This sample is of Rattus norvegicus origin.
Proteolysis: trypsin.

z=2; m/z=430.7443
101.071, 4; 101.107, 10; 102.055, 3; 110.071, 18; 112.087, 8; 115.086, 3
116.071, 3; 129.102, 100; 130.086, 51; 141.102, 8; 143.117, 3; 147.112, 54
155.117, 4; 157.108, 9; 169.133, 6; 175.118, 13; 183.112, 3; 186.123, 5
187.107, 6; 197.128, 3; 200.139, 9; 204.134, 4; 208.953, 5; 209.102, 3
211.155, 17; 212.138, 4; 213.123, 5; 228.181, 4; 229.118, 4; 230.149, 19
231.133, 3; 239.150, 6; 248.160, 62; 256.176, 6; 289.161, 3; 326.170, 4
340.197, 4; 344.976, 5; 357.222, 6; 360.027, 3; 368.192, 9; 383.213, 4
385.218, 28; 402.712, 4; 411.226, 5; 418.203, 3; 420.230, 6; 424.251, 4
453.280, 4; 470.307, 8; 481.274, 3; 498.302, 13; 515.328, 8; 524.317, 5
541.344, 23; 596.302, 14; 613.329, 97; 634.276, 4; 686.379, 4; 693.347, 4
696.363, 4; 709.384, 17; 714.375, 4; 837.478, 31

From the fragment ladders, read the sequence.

The neutral mass of the precursor (m/z 430.7443, 2+) is 859.474 Da.

b series | from N-terminus | start H+ (1.007):
b2 256.176: +255.169 = a gap consistent with R + V
b3 385.218: +129.042 = E
b4 498.302: +113.084 = L/I
b5 613.329: +115.027 = D
b6 714.375: +101.046 = T
What remains between the final b ion and the whole peptide (MH+, less water)? 128.10 = K

Putting the steps together: {255.169}ELDTK. This is not a full sequence. L stands for leucine or isoleucine, which have the same mass.

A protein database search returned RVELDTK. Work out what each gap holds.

255.169 = RV (calculated 255.170)
Calculated mass 859.476 Da; observed 859.474 Da.

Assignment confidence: 0.99
Explained peaks: 147.112: y1, 248.160: y2, 256.176: b2, 385.218: b3, 498.302: b4, 613.329: b5, 714.375: b6, 129.102: y1-H2O, 130.086: y1-NH3, 230.149: y2-H2O, 231.133: y2-NH3, 239.150: b2-NH3, 368.192: b3-NH3, 481.274: b4-NH3, 596.302: b5-NH3, 696.363: b6-H2O, 228.181: a2, 357.222: a3, 470.307: a4, 686.379: a6, 229.118: int. VE, 101.107: imm K, 102.055: imm E, 112.087: imm R-NH3